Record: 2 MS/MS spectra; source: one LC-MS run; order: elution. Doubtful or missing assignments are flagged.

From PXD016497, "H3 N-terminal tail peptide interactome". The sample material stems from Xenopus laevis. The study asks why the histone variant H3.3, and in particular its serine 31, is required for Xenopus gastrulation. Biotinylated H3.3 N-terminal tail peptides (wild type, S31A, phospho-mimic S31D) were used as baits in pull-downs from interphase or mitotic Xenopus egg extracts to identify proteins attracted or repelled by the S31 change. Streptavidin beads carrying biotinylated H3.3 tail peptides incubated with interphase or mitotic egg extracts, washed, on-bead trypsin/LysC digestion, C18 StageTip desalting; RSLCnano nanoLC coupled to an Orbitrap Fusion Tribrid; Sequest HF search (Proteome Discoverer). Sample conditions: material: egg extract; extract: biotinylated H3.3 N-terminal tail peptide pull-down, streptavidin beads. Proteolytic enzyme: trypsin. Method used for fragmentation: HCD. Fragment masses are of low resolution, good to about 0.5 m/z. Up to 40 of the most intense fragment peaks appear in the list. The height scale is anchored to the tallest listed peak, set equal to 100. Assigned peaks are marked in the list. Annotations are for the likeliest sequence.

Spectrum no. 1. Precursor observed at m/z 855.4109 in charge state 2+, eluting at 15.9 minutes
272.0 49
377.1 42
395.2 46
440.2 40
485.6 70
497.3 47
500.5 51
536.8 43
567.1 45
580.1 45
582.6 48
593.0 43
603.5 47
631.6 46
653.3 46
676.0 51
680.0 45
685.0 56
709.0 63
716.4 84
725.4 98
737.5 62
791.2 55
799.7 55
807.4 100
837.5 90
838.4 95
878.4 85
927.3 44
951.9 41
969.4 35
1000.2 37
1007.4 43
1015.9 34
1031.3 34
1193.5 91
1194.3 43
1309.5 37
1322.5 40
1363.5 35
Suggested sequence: no peptide assigned

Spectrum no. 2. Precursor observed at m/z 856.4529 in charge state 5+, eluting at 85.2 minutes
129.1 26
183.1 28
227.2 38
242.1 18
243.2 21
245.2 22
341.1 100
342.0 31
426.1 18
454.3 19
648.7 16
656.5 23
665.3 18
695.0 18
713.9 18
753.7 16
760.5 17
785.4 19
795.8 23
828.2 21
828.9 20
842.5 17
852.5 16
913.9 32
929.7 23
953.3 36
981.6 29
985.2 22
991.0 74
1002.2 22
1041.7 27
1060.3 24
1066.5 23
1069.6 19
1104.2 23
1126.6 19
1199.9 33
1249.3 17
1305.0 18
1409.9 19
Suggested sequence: no reliable match